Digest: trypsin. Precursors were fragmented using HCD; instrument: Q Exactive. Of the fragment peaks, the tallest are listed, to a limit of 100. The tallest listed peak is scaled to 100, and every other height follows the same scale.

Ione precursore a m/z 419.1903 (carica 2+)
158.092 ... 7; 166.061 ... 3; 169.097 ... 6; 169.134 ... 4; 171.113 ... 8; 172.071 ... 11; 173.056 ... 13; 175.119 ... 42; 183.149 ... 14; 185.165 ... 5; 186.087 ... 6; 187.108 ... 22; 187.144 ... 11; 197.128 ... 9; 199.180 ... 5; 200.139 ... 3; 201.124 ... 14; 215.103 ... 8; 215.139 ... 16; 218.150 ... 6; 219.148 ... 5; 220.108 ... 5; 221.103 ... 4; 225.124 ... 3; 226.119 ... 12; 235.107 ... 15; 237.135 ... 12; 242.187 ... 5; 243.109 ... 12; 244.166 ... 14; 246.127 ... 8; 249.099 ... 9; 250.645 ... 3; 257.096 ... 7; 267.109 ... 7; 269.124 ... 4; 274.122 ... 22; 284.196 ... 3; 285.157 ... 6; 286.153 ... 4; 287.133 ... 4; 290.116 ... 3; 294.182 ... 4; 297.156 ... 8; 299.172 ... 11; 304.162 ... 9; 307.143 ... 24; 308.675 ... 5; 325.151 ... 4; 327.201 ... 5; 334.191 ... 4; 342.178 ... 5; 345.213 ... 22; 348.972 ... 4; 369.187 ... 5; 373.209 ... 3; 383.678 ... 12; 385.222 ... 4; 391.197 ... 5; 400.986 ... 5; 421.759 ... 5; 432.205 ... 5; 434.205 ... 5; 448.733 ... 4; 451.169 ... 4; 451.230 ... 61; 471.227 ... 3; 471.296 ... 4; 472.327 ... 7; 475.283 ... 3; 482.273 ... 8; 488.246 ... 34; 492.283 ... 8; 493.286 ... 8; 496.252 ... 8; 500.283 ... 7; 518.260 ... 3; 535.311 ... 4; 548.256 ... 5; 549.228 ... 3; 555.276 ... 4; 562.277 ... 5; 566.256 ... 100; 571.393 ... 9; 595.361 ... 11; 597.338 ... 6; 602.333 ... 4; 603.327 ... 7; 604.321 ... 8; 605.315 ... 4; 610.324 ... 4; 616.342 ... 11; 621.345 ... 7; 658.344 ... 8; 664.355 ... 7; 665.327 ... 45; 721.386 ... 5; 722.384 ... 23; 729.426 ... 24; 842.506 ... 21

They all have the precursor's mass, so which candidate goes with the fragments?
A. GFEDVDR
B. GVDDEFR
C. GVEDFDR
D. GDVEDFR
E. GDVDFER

Candidate E, GDVDFER. Tally of matched b and y ions: 1 for A, 3 for B, 1 for C, 4 for D and 6 for E.

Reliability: very high, 99%
Matched peaks: 566.256 y4, 451.230 y3, 665.327 y5, 175.119 y1, 173.056 b2, 304.162 y2, 158.092 y1-NH3, 434.205 y3-NH3, 286.153 y2-H2O, 287.133 y2-NH3, 549.228 y4-NH3